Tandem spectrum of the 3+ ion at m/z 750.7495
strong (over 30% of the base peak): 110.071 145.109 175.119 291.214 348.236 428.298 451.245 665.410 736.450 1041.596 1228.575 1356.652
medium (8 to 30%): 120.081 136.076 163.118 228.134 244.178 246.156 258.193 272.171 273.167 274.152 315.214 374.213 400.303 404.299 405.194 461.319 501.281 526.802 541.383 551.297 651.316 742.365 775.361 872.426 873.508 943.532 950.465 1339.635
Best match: (itraq4)-VALLSGGGSGHEPAHAGFIGK(itraq4) - 90%
Modified residues: an iTRAQ 4-plex tag on the N-terminus and an iTRAQ 4-plex tag on K21
Formula: C95[13C]6H160N28[15N]2O28
Theoretical neutral mass: 2249.2160 Da
Matched intensity: 53%
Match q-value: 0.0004
Peak identities: 110.071 = H immonium | 120.081 = F immonium | 145.109 = cleaved tag | 244.178 = b1 | 291.214 = y1 | 315.214 = b2 | 348.236 = y2 | 400.303 = a3 | 428.298 = b3 | 461.319 = y3 | 541.383 = b4 | 665.410 = y5 | 736.450 = y6 | 873.508 = y7 | 943.532 = b10 | 1041.596 = y9

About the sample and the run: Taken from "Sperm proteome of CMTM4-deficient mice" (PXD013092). The biological source of the sample is Mus musculus. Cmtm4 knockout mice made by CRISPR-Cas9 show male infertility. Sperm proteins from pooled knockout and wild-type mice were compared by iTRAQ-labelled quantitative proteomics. Experimental condition: material: sperm; itraq mix: Cmtm4 knockout and wild type. Proteins were subjected to digestion with trypsin. Measured on Q Exactive.